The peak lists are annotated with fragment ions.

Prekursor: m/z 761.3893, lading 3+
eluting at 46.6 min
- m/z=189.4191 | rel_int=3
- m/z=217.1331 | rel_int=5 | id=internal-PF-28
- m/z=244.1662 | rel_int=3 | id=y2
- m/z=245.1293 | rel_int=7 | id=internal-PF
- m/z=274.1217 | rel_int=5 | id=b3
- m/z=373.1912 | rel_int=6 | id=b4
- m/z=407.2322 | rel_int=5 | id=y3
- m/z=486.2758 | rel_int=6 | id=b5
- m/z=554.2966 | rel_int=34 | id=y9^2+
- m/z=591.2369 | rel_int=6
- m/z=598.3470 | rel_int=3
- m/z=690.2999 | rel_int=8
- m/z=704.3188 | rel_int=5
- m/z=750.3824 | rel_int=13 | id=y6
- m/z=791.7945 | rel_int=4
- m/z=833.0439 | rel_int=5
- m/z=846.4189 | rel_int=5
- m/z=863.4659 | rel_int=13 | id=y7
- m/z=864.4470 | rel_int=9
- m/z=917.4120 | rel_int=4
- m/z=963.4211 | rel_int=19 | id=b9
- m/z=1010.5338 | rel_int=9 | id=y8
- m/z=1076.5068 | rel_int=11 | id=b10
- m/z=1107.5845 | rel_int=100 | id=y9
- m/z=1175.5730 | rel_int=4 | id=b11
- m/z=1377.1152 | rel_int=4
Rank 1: AAMVLSGDW(+31.99)LVPFLNQTYPK
Confidence: 0.85
Formula: C106H160N24O30S | Monoisotopic mass: 2281.1453 Da | Error: +0.3 ppm | Share of listed intensity explained: 81% | Backbone bonds with an ion: 11 of 19 | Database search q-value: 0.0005 | Source protein: Multiple sugar-binding protein (msmE, A0A0D8FU92) | Location: 233-252 | Neutral mass: 2281.146 Da | Order taken from the database: A1-M3, S6-W9, N15-T17, P19-K20

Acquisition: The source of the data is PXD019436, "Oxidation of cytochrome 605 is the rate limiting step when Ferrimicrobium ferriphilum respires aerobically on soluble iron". Organism(s): Ferrimicrobium acidiphilum DSM 19497. Sample details: strain: DSM 19497; material: cells. Proteins were cut into peptides with trypsin. MS2 spectra: HCD, acquired on Orbitrap Fusion.